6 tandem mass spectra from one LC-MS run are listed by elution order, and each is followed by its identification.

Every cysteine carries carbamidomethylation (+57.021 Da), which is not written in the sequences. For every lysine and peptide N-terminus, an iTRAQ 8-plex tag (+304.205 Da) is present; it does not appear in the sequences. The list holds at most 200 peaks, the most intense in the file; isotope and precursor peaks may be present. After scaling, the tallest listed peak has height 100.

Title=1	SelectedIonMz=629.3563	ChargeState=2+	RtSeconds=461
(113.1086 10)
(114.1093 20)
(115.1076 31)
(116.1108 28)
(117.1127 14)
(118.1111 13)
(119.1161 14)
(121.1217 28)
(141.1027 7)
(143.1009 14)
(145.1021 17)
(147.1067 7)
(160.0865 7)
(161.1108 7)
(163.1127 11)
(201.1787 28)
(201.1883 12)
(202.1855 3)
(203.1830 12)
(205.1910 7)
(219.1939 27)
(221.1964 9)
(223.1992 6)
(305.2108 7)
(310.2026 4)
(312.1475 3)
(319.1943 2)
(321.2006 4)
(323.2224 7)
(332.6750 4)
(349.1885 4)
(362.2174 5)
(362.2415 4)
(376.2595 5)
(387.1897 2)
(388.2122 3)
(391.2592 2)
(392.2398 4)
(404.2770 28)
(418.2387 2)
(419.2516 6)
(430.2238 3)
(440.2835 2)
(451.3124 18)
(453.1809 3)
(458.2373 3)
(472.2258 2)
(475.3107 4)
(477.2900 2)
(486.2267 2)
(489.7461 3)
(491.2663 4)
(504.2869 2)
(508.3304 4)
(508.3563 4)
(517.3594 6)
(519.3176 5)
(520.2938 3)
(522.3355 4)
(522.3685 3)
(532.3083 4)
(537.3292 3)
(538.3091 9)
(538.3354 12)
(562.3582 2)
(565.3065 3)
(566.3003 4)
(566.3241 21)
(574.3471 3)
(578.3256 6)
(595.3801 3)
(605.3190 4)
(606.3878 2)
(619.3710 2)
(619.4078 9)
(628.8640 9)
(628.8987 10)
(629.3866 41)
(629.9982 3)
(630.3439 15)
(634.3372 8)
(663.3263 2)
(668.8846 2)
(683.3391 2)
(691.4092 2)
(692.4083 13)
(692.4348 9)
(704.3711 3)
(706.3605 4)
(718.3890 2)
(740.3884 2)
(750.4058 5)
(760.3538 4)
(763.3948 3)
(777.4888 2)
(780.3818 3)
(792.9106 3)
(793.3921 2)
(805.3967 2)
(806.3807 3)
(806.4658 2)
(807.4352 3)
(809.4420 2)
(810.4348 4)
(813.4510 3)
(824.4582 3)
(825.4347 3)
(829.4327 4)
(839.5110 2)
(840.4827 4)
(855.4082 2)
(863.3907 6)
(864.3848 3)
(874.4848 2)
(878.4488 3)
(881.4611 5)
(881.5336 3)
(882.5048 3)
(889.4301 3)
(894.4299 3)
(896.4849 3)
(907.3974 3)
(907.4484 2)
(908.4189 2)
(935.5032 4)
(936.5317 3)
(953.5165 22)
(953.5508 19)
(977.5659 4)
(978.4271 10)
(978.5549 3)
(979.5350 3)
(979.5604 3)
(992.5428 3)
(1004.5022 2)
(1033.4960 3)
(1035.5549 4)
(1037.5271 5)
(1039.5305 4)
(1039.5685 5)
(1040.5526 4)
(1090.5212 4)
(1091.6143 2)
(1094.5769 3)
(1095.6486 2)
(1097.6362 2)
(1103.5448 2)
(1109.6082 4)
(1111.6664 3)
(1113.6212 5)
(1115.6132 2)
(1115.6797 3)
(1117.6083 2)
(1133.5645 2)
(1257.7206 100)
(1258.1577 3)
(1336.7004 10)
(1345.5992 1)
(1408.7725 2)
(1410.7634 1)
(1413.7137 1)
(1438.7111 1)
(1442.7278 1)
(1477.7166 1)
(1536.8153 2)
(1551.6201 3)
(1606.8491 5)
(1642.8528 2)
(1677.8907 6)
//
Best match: GGFPSGK, probability 90%
Ions assigned: 451.3124 [y1]; 508.3304 [y2]; 595.3801 [y3]; 692.4348 [y4]; 839.5110 [y5]; 896.4849 [y6]; 362.2415 [b1]; 419.2516 [b2]; 566.3241 [b3]; 750.4058 [b5]; 807.4352 [b6]; 578.3256 [y3-NH3]; 391.2592 [a2]; 538.3354 [a3]; 1257.7206 [precursor]; 305.2108 [intact tag]; 113.1086 [tag reporter]; 114.1093 [tag reporter]; 115.1076 [tag reporter]; 116.1108 [tag reporter]; 117.1127 [tag reporter]; 118.1111 [tag reporter]; 119.1161 [tag reporter]; 121.1217 [tag reporter]

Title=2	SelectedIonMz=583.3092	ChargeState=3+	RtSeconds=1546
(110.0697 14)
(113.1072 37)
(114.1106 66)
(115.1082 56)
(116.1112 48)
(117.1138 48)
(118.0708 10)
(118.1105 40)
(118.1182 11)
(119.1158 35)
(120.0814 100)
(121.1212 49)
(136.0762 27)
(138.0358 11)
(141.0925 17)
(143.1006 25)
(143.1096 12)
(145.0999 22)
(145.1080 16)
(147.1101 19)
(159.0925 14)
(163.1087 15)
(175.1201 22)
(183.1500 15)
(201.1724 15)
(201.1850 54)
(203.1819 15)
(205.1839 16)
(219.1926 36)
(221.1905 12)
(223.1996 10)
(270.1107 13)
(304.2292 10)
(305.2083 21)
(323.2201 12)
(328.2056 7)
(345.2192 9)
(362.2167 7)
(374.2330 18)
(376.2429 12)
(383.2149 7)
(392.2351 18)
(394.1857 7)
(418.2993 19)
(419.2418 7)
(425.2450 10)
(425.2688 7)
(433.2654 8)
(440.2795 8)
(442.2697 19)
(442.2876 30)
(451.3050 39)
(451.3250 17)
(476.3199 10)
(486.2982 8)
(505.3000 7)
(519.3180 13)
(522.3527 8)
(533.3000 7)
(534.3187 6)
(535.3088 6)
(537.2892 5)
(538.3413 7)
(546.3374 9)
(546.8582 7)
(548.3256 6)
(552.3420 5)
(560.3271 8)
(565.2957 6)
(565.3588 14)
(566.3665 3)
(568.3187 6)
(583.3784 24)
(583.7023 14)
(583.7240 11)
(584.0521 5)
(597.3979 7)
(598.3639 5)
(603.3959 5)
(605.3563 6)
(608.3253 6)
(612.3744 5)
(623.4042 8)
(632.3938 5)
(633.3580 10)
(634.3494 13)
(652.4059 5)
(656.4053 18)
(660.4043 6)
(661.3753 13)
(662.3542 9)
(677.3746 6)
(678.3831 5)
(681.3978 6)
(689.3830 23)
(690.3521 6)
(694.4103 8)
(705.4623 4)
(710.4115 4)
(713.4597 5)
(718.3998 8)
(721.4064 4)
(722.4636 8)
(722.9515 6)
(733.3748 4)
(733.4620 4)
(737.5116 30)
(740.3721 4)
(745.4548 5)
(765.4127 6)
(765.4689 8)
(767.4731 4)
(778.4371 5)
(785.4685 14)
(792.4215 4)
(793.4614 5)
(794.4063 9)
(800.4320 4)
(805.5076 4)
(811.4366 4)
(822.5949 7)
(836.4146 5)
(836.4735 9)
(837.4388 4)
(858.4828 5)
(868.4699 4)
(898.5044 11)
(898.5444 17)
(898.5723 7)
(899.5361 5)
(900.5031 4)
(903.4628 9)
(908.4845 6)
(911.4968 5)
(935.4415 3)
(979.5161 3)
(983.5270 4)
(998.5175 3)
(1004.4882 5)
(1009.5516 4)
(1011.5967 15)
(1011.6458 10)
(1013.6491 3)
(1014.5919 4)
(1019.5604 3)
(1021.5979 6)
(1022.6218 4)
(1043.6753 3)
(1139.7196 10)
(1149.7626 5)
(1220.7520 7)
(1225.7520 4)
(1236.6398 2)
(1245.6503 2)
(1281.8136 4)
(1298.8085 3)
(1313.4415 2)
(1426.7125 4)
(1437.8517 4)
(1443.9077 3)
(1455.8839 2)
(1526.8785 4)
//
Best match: SPAEFFAENK, probability 90%
Ions assigned: 451.3250 [y1]; 565.3588 [y2]; 694.4103 [y3]; 765.4689 [y4]; 383.2149 [y4++]; 392.2351 [b1]; 560.3271 [b3]; 689.3830 [b4]; 836.4735 [b5]; 983.5270 [b6]; 548.3256 [y2-NH3]; 677.3746 [y3-NH3]; 374.2330 [y4-H2O++]; 113.1072 [tag reporter]; 114.1106 [tag reporter]; 115.1082 [tag reporter]; 116.1112 [tag reporter]; 117.1138 [tag reporter]; 118.1105 [tag reporter]; 118.1182 [tag reporter]; 119.1158 [tag reporter]; 121.1212 [tag reporter]; 566.3665 [y2 13C]; 678.3831 [y3-NH3 13C]

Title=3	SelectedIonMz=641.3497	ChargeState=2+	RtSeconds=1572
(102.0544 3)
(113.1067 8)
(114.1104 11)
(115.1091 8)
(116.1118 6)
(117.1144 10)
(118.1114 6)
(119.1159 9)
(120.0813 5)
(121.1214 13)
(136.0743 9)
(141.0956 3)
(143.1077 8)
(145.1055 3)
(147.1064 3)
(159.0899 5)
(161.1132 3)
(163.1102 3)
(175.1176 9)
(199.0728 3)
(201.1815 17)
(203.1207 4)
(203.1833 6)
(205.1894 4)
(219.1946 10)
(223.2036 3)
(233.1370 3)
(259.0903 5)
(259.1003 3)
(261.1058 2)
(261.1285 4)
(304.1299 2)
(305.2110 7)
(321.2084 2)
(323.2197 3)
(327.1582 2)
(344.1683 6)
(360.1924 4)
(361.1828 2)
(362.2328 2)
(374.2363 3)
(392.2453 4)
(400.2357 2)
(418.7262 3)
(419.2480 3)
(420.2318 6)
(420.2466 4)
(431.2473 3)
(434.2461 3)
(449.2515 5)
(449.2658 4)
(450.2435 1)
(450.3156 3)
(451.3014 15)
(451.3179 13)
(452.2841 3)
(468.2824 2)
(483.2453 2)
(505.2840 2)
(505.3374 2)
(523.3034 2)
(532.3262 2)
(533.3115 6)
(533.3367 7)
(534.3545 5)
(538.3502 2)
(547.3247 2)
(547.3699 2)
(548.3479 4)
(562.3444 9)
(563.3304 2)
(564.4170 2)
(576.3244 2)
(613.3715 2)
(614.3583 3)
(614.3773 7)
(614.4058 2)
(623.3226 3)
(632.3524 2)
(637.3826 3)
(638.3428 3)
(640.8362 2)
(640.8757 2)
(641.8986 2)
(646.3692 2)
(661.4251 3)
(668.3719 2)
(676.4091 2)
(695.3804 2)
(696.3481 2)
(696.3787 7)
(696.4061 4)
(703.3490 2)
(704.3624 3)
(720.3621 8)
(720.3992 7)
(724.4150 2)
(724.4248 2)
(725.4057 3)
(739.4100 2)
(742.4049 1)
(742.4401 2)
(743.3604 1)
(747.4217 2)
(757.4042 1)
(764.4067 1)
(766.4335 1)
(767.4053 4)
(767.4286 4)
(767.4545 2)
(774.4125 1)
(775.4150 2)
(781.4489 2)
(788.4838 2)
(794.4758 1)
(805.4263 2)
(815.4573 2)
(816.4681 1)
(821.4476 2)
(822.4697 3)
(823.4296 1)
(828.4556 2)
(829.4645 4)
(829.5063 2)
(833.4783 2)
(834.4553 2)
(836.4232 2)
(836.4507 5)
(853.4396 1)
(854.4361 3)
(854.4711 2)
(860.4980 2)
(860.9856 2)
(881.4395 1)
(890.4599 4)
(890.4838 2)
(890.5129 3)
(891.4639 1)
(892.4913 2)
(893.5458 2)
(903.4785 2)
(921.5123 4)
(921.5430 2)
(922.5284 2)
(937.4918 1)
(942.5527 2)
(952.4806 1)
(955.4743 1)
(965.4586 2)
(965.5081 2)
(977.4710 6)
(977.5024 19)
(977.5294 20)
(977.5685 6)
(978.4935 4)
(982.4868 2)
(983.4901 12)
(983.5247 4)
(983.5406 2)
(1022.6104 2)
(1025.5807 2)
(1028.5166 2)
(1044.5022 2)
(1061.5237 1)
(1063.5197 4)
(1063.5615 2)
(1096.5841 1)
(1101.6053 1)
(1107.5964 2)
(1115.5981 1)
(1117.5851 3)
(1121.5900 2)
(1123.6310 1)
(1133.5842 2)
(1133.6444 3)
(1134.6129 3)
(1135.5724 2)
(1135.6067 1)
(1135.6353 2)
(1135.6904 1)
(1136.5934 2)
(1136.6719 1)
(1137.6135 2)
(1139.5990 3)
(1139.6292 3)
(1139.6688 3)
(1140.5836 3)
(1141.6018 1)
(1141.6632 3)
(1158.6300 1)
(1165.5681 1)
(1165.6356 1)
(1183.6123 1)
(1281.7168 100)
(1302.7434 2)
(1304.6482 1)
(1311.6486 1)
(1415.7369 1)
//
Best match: SGLPYVWR, probability 90%
Ions assigned: 175.1176 [y1]; 623.3226 [y4]; 720.3992 [y5]; 833.4783 [y6]; 890.4838 [y7]; 392.2453 [b1]; 449.2658 [b2]; 562.3444 [b3]; 822.4697 [b5]; 921.5430 [b6]; 1107.5964 [b7]; 344.1683 [y2-NH3]; 703.3490 [y5-NH3]; 431.2473 [b2-H2O]; 534.3545 [a3]; 794.4758 [a5]; 893.5458 [a6]; 632.3524 [precursor-H2O++]; 1281.7168 [precursor]; 136.0743 [Imm-Y]; 159.0899 [Imm-W]; 305.2110 [intact tag]; 113.1067 [tag reporter]; 114.1104 [tag reporter]; 115.1091 [tag reporter]; 116.1118 [tag reporter]; 117.1144 [tag reporter]; 118.1114 [tag reporter]; 119.1159 [tag reporter]; 121.1214 [tag reporter]

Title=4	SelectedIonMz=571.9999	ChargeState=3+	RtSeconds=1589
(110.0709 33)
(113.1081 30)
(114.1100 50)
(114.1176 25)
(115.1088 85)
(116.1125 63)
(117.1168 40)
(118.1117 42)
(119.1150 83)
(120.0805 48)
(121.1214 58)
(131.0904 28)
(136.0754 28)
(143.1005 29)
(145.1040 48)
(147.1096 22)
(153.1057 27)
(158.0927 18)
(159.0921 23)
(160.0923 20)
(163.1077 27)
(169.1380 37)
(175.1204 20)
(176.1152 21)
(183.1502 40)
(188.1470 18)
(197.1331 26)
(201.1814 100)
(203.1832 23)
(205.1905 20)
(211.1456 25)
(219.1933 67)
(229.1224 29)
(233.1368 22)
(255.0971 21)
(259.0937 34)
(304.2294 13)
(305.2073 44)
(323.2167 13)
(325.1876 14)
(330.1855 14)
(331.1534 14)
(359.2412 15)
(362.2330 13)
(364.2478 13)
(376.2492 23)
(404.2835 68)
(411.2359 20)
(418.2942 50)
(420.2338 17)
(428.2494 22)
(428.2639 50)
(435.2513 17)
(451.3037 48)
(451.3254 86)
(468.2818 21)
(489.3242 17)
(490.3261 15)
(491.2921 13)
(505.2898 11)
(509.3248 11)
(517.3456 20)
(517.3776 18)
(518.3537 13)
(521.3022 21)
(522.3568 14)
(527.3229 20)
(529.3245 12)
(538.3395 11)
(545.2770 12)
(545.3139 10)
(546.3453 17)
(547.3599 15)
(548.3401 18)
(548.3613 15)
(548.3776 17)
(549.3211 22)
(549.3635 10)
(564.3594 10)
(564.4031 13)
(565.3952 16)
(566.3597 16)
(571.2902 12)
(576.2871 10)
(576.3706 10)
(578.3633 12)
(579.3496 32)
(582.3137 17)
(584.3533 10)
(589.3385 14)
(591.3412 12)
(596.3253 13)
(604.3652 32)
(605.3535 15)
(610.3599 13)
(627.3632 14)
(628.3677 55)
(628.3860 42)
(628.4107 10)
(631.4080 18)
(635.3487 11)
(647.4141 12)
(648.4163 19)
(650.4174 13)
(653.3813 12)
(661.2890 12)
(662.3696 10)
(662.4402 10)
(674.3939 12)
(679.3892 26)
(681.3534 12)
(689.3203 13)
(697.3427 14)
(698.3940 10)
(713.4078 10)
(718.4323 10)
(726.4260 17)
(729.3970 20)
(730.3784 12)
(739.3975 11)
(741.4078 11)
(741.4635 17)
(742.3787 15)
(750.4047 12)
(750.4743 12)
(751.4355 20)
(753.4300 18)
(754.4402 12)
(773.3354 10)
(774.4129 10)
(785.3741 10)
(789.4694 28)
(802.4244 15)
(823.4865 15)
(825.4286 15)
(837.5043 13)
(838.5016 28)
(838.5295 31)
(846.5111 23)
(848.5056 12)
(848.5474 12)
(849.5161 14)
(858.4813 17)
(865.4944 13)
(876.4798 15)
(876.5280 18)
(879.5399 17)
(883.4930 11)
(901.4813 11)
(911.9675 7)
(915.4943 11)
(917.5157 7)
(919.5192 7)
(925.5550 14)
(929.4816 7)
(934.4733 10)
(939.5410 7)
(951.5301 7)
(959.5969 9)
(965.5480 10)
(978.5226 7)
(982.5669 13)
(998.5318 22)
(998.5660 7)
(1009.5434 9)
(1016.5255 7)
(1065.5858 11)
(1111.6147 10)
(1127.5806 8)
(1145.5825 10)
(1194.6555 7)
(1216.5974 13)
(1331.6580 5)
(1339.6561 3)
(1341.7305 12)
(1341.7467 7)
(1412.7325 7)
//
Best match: VLNTGSPITVPVGR, probability 99%
Ions assigned: 175.1204 [y1]; 428.2639 [y4]; 527.3229 [y5]; 628.3860 [y6]; 741.4635 [y7]; 838.5016 [y8]; 925.5550 [y9]; 982.5669 [y10]; 404.2835 [b1]; 517.3776 [b2]; 631.4080 [b3]; 789.4694 [b5]; 876.5280 [b6]; 158.0927 [y1-NH3]; 411.2359 [y4-NH3]; 610.3599 [y6-H2O]; 362.2330 [y7-H2O++]; 965.5480 [y10-NH3]; 1065.5858 [y11-H2O]; 858.4813 [b6-H2O]; 566.3597 [precursor-NH3+++]; 113.1081 [tag reporter]; 114.1100 [tag reporter]; 114.1176 [tag reporter]; 115.1088 [tag reporter]; 116.1125 [tag reporter]; 117.1168 [tag reporter]; 118.1117 [tag reporter]; 119.1150 [tag reporter]; 121.1214 [tag reporter]

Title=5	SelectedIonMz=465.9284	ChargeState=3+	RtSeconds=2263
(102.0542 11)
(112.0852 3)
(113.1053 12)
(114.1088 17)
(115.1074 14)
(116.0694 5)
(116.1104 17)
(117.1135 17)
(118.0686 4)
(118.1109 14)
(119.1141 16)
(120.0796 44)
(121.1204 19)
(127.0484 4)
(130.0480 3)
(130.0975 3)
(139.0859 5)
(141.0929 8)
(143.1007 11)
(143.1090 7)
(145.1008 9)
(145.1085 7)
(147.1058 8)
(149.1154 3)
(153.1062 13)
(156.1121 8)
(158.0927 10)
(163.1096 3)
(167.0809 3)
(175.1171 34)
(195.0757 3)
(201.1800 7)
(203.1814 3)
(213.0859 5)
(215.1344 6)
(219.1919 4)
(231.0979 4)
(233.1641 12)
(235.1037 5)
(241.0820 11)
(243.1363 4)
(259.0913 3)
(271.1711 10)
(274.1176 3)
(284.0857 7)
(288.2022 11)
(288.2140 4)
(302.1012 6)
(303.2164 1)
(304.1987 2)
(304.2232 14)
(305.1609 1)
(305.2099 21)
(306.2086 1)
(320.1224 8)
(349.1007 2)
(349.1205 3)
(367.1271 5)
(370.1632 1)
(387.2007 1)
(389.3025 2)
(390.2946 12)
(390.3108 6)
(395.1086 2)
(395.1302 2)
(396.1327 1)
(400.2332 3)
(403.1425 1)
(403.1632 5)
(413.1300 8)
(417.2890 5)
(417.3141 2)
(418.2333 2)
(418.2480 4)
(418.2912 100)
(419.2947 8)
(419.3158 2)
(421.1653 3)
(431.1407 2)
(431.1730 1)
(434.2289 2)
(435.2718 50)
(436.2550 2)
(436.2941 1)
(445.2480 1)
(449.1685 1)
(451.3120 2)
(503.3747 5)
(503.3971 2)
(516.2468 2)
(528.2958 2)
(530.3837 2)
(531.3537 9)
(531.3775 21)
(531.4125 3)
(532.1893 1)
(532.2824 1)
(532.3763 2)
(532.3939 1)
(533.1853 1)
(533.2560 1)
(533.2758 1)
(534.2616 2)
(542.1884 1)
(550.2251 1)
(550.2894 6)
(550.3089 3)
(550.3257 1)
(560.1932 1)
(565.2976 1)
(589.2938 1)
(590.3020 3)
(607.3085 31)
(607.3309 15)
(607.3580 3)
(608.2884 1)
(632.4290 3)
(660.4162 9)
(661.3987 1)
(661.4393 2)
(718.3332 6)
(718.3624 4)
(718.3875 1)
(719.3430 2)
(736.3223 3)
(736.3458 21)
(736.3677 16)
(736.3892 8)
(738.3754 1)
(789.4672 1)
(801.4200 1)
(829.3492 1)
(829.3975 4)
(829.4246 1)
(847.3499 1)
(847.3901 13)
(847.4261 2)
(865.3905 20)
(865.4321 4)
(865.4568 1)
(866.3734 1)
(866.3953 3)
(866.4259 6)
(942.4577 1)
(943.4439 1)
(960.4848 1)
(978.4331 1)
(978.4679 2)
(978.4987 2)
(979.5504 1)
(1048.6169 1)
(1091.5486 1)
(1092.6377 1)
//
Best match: LLEEGDFLR, probability 99%
Ions assigned: 175.1171 [y1]; 288.2022 [y2]; 435.2718 [y3]; 550.2894 [y4]; 607.3309 [y5]; 736.3677 [y6]; 865.3905 [y7]; 978.4987 [y8]; 418.2912 [b1]; 531.3775 [b2]; 660.4162 [b3]; 789.4672 [b4]; 158.0927 [y1-NH3]; 271.1711 [y2-NH3]; 418.2480 [y3-NH3]; 532.2824 [y4-H2O]; 533.2758 [y4-NH3]; 589.2938 [y5-H2O]; 590.3020 [y5-NH3]; 718.3624 [y6-H2O]; 847.3901 [y7-H2O]; 960.4848 [y8-H2O]; 390.2946 [a1]; 503.3747 [a2]; 632.4290 [a3]; 215.1344 [internal LE-CO]; 231.0979 [internal EE-CO]; 241.0820 [internal EE-H2O]; 243.1363 [internal LE]; 259.0913 [internal EE]; 284.0857 [internal EGD-H2O]; 302.1012 [internal EGD]; 320.1224 [internal GDF]; 431.1407 [internal EEGD]; 449.1685 [internal EGDF]; 102.0542 [Imm-E]; 112.0852 [Imm-R-NH3]; 305.2099 [intact tag]; 113.1053 [tag reporter]; 114.1088 [tag reporter]; 115.1074 [tag reporter]; 116.1104 [tag reporter]; 117.1135 [tag reporter]; 118.1109 [tag reporter]; 119.1141 [tag reporter]; 121.1204 [tag reporter]; 306.2086 [intact tag 13C]; 419.2947 [b1 13C]

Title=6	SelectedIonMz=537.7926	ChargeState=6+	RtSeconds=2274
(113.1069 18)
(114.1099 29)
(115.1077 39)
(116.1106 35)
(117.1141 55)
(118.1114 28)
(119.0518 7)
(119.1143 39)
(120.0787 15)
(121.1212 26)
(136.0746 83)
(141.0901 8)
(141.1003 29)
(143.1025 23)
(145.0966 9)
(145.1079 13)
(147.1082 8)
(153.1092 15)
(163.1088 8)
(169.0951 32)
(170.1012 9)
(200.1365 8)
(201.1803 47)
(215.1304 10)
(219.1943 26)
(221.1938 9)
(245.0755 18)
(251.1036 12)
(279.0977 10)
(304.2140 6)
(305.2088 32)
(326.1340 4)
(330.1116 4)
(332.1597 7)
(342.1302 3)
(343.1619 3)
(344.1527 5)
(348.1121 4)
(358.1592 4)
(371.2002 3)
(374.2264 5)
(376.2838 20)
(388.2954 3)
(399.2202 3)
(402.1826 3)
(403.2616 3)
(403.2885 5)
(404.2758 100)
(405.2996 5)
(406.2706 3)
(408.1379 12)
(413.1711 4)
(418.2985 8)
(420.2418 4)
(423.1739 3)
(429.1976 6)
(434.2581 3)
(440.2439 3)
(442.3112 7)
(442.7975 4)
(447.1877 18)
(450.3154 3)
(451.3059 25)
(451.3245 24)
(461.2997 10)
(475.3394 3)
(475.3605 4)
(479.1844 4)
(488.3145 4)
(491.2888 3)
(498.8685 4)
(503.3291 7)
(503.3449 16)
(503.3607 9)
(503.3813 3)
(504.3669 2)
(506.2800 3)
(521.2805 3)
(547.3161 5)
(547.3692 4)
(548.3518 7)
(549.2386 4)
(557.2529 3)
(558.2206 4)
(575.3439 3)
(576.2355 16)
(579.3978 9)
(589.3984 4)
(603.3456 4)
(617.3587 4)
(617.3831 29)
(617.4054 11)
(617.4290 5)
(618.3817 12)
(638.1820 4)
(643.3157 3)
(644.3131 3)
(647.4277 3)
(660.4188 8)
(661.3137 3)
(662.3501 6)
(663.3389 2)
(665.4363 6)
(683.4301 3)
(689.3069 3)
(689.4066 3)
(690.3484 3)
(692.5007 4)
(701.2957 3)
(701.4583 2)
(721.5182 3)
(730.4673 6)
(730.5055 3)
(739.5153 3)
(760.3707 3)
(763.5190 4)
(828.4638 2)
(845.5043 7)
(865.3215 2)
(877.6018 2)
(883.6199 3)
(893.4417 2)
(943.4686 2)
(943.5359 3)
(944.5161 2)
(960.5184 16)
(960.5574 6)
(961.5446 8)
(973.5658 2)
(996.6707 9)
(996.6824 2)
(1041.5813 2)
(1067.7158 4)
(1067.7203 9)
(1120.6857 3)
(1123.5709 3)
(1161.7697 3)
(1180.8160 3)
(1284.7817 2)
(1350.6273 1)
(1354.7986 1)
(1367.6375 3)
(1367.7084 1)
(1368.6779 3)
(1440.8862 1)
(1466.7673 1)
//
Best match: VVNIDDYEDVPAYDELALKK, probability 99%
Ions assigned: 451.3245 [y1]; 883.6199 [y2]; 442.3112 [y2++]; 996.6707 [y3]; 498.8685 [y3++]; 1067.7203 [y4]; 1180.8160 [y5]; 404.2758 [b1]; 503.3449 [b2]; 617.3831 [b3]; 730.4673 [b4]; 845.5043 [b5]; 960.5184 [b6]; 1123.5709 [b7]; 1367.6375 [b9]; 1466.7673 [b10]; 1041.5813 [y13-NH3++]; 828.4638 [b5-NH3]; 943.4686 [b6-NH3]; 1350.6273 [b9-NH3]; 376.2838 [a1]; 475.3605 [a2]; 589.3984 [a3]; 332.1597 [internal PAY]; 343.1619 [internal NID]; 358.1592 [internal DEL]; 408.1379 [internal DYE]; 429.1976 [internal DELA]; 447.1877 [internal PAYD]; 617.4290 [internal ALK]; 689.3069 [internal PAYDEL]; 730.5055 [internal LALK]; 136.0746 [Imm-Y]; 305.2088 [intact tag]; 113.1069 [tag reporter]; 114.1099 [tag reporter]; 115.1077 [tag reporter]; 116.1106 [tag reporter]; 117.1141 [tag reporter]; 118.1114 [tag reporter]; 119.1143 [tag reporter]; 121.1212 [tag reporter]; 618.3817 [b3 13C]

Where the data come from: organism=Arachis hypogaea. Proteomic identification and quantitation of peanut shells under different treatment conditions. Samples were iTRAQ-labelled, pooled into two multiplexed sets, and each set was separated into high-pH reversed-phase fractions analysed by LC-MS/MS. Sample conditions: run type: fraction series; material: shell; extract: high-pH reversed-phase peptide fraction; itraq channels: mixed treatment conditions. The protease here was trypsin. Note that the instrument was TripleTOF 5600.